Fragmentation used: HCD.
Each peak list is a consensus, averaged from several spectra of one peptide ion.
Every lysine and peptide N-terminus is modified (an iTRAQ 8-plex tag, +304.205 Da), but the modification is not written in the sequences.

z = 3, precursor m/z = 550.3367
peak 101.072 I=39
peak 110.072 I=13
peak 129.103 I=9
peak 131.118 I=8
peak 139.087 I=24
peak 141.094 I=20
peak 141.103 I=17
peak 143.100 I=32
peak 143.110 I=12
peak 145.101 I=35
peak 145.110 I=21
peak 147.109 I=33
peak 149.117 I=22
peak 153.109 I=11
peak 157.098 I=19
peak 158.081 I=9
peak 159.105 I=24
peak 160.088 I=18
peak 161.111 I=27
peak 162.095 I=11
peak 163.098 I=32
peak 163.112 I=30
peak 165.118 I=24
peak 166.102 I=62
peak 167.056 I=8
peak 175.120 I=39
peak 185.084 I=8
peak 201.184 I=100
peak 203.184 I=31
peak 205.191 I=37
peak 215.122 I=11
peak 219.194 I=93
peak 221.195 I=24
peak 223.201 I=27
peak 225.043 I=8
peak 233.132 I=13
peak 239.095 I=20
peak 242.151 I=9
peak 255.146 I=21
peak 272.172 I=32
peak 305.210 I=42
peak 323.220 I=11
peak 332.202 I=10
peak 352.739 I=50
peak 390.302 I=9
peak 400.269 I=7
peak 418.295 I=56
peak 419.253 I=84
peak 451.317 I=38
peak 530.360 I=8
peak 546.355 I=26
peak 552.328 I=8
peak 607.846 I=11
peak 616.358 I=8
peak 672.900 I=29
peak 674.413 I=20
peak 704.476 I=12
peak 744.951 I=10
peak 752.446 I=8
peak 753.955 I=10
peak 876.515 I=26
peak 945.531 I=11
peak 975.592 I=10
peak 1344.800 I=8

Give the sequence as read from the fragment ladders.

At charge 3+, a precursor m/z of 550.3367 gives a neutral mass of 1647.988 Da.

y ladder (C-terminus first), start = water + proton (19.018):
y1 175.120: +156.102 = R
y2 272.172: +97.052 = P
y3 704.476: +432.304 = K(+304.21)
y5 876.515: +172.039 = perhaps D + G (order unknown)
y6 975.592: +99.077 = V
What remains between the final y ion and the whole peptide (MH+)? 673.40 = an unresolved gap

Starting from a proton (1.007), the b series reads from the N-terminus:
b1 418.295: +417.288 = L/I with the terminal +304.21
b2 546.355: +128.060 = Q
b3 674.413: +128.058 = Q
b 945.531: +271.118 = perhaps D + R (order unknown)
Gap from the last b ion to MH+ - H2O: 685.45 = an unresolved gap

So far the sequence reads LQQV(172.039 Da)KPR, with masses in place of the unread parts. L is written for L/I.

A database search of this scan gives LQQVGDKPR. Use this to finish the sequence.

172.039: GD, 172.048 by calculation
Whole peptide: calculated 1647.988 Da, measured 1647.988.

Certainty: near certain, 99%
Fragment matches:
175.120  y1
272.172  y2
704.476  y3
352.739  y3++
876.515  y5
975.592  y6
552.328  y7++
616.358  y8++
418.295  b1
546.355  b2
674.413  b3
945.531  b6
255.146  y2-NH3
607.846  y8-NH3++
390.302  a1
101.072  immonium Q
305.210  intact tag